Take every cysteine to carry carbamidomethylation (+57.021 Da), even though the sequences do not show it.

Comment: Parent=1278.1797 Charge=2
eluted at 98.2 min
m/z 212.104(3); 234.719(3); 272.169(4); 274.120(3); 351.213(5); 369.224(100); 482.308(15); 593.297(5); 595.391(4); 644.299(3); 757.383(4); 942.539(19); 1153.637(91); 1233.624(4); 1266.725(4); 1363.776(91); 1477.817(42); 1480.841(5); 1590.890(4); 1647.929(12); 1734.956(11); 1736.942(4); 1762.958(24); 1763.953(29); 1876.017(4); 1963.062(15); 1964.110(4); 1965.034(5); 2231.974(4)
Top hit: FSTSGLSIS[Formyl]GLNPLPNPSYLLPPR
Confidence: 0.80
Competing matches: FSTSGLS[Formyl]ISGLNPLPNPSYLLPPR (confidence 0.10)
Protein match: Alpha-internexin (INA, Q16352); Residues: 407-430; Neutral mass: 2554.345 Da
Fragment assignments, taking the likeliest candidate:
272.169  y2
369.224  y3
482.308  y4
595.391  y5
942.539  y8
1153.637  y10
1266.725  y11
1363.776  y12
1477.817  y13
1590.890  y14
1647.929  y15
1762.958  y16
1876.017  y17
1963.062  y18
593.297  b6
351.213  y3-H2O
212.104  int NP
1763.953  y16 isotope

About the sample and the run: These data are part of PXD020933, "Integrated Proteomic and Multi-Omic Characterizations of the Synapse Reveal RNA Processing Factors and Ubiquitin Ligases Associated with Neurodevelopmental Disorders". Species in the dataset: Homo sapiens and Mus musculus. Recorded for this sample: strain: hiPSC-derived induced neurons; material: induced neurons; time: 3 weeks; extract: postsynaptic density fraction. The digesting enzyme was trypsin. Run on Q Exactive, fragmented with HCD.